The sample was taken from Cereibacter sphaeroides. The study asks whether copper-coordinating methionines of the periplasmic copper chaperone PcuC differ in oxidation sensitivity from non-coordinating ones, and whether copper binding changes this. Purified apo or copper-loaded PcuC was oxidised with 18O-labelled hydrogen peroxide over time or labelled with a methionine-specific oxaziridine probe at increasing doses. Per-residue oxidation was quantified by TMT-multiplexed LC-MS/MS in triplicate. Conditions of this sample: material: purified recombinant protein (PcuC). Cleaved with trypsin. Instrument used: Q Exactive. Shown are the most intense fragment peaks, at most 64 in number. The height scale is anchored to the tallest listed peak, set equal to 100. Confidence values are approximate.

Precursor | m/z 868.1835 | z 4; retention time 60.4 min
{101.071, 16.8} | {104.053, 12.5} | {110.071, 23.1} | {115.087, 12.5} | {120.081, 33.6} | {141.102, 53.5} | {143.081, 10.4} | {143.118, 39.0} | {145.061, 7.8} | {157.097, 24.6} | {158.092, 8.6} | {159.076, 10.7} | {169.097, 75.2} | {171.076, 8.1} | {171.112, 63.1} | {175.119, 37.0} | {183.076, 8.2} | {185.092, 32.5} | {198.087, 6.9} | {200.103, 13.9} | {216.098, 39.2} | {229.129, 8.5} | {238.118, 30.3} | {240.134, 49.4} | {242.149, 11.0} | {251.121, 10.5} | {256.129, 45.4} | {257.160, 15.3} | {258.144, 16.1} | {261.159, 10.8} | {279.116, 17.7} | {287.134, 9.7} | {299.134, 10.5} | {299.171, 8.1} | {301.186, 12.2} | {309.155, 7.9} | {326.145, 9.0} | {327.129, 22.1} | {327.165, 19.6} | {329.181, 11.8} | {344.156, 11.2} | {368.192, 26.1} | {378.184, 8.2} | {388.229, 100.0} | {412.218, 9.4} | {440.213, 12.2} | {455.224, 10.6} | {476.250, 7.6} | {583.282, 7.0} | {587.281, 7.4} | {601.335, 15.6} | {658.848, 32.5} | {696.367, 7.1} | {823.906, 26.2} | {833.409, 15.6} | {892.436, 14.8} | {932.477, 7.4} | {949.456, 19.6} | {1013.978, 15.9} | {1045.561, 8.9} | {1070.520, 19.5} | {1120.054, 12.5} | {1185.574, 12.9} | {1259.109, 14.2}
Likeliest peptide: VASPAAQSGAIFMVIENHGASDDRLVSAATDAAAR, near certain
Mods: none | Chemical formula: C146H237N45O51S | Backbone bonds with an ion: 17 of 34 | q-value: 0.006 | Protein: Copper chaperone PCu(A)C (D1114_16400, A0AAX1UHT2) | Location: 34-68 | Protein's organism: Cereibacter sphaeroides
Fragment assignments:
{101.071, 16.8} <imm. Q> | {104.053, 12.5} <imm. M> | {110.071, 23.1} <imm. H> | {115.087, 12.5} <int(AA-CO)> | {120.081, 33.6} <imm. F> | {141.102, 53.5} <int(PA-CO)> | {143.081, 10.4} <int(AA)> | {143.118, 39.0} <a2> | {145.061, 7.8} <int(SG)> | {157.097, 24.6} <int(SP-CO)> | {158.092, 8.6} <y1-NH3> | {159.076, 10.7} <int(AS)> | {169.097, 75.2} <int(PA)> | {171.076, 8.1} <n/a> | {171.112, 63.1} <b2> | {175.119, 37.0} <y1> | {183.076, 8.2} <n/a> | {185.092, 32.5} <int(SP)> | {198.087, 6.9} <int(QS-H2O)> | {200.103, 13.9} <int(AQ)> | {216.098, 39.2} <int(QS)> | {229.129, 8.5} <y2-NH3> | {238.118, 30.3} <int(ASP-H2O)> | {240.134, 49.4} <b3-H2O> | {242.149, 11.0} <int(GAI)> | {251.121, 10.5} <int(FM-CO)> | {256.129, 45.4} <int(ASP)> | {257.160, 15.3} <n/a> | {258.144, 16.1} <b3> | {261.159, 10.8} <int(IF)> | {279.116, 17.7} <int(FM)> | {287.134, 9.7} <int(AQS)> | {299.134, 10.5} <n/a> | {299.171, 8.1} <n/a> | {301.186, 12.2} <n/a> | {309.155, 7.9} <n/a> | {326.145, 9.0} <n/a> | {327.129, 22.1} <n/a> | {327.165, 19.6} <int(ASPA)> | {329.181, 11.8} <int(SGAI)> | {344.156, 11.2} <int(AQSG)> | {368.192, 26.1} <int(PAAQ)> | {378.184, 8.2} <int(FMV)> | {388.229, 100.0} <y4> | {412.218, 9.4} <n/a> | {440.213, 12.2} <n/a> | {455.224, 10.6} <int(PAAQS)> | {476.250, 7.6} <n/a> | {583.282, 7.0} <n/a> | {587.281, 7.4} <y6-NH3> | {601.335, 15.6} <y12(2+)> | {658.848, 32.5} <y13(2+)> | {696.367, 7.1} <n/a> | {823.906, 26.2} <y17(2+)> | {833.409, 15.6} <y9> | {892.436, 14.8} <y18(2+)> | {932.477, 7.4} <y10> | {949.456, 19.6} <y19(2+)> | {1013.978, 15.9} <y20(2+)> | {1045.561, 8.9} <y11> | {1070.520, 19.5} <y21(2+)> | {1120.054, 12.5} <y22(2+)> | {1185.574, 12.9} <y23(2+)> | {1259.109, 14.2} <y24(2+)>